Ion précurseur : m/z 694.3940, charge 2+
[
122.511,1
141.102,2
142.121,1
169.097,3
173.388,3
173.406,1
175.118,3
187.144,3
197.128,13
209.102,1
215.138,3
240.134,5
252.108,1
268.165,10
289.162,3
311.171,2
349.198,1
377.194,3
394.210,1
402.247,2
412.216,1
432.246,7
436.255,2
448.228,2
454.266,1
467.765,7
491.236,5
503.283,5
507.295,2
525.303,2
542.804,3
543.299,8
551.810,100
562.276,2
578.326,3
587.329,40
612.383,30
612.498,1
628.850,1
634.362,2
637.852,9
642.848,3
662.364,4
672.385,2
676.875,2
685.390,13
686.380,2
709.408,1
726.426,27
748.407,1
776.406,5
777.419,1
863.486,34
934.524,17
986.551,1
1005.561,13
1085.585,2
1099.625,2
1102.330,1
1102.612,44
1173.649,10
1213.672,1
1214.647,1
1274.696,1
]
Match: LTAPAAHNPLLNR [99%]
Precursor mass error: +0.2 ppm | Share of listed intensity explained: 92% | Bond coverage: 11 of 12 | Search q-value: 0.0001 | Protein's organism: Ferrimicrobium acidiphilum | Residues whose order the peaks leave open: P9-L10
Ions assigned: internal-AP-CO (141.10), internal-AP (169.10), y1 (175.12), a2 (187.14), b2-H2O (197.13), internal-AH (209.10), b2 (215.14), internal-APA (240.13), internal-HN (252.11), b3-H2O (268.17), y2 (289.16), internal-APAA (311.17), internal-PAAH (377.19), y3 (402.25), y7++ (432.25), b5-H2O (436.26), b5 (454.27), y8++ (467.77), internal-PAAHN (491.24), y9++ (503.28), b6-H2O (507.30), b6 (525.30), y10-NH3++ (543.30), y10++ (551.81), y11++ (587.33), y5 (612.38), y12-H2O++ (628.85), y12++ (637.85), b7 (662.36), parent-H2O++ (685.39), y6 (726.43), a8 (748.41), b8 (776.41), y7 (863.49), y8 (934.52), b10 (986.55), y9 (1005.56), y10-NH3 (1085.59), b11 (1099.63), y10 (1102.61), y11 (1173.65), b12 (1213.67), y12 (1274.70)

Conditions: The sample originates from Ferrimicrobium acidiphilum DSM 19497. Experimental condition: run type: fraction series; strain: DSM 19497; material: cells; fraction: basic reverse phase fraction 11. The peptides result from digestion with trypsin. These are HCD spectra acquired on Orbitrap Fusion.